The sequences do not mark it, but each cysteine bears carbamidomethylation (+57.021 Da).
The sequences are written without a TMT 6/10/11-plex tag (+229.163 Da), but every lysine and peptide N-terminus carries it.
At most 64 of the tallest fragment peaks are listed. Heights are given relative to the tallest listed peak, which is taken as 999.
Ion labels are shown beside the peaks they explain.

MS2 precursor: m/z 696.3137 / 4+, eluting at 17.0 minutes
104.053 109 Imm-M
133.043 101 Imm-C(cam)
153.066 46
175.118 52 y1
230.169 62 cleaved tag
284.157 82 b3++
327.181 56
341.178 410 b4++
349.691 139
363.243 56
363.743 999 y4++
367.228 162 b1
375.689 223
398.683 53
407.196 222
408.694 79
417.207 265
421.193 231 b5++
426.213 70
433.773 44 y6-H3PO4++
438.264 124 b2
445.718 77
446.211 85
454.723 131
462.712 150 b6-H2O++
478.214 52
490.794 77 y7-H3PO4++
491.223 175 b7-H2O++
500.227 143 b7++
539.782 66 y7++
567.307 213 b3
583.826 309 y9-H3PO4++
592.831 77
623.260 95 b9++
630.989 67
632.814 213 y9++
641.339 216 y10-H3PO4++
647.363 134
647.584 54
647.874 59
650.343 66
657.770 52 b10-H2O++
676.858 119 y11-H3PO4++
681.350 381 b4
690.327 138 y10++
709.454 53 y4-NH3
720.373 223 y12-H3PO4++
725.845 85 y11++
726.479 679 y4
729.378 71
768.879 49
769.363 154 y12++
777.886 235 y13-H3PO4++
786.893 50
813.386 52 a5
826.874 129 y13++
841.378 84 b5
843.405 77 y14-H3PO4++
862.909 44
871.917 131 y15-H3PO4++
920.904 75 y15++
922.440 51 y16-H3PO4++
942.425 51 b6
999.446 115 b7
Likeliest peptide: HAENCTGMDSADGENGT(ph)PPKR
Posterior probability: 0.99
Chemical formula: C103[13C]8H179N32[15N]2O43PS2 | Matched intensity: 76% | Bond coverage: 15 of 20 | Organism: Danio rerio | Precursor neutral mass: 2781.226 Da | Stretches of unproven order: G13-E14, N15-T17, P18-K20

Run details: The biological material was derived from Danio rerio. Liver lysis in 8 M urea, trypsin digestion, TMT labelling and pooling, high-pH reverse-phase fractionation into 6 fractions, IMAC phosphopeptide enrichment; nanoLC (EASY-nLC 1000) Q Exactive Plus DDA, HCD. The sample: material: liver; extract: IMAC phosphopeptide enrichment; tmt mix: wild type and elovl6 knockout livers. The protease used was trypsin. Fragment spectra were generated by HCD and measured on Q Exactive Plus.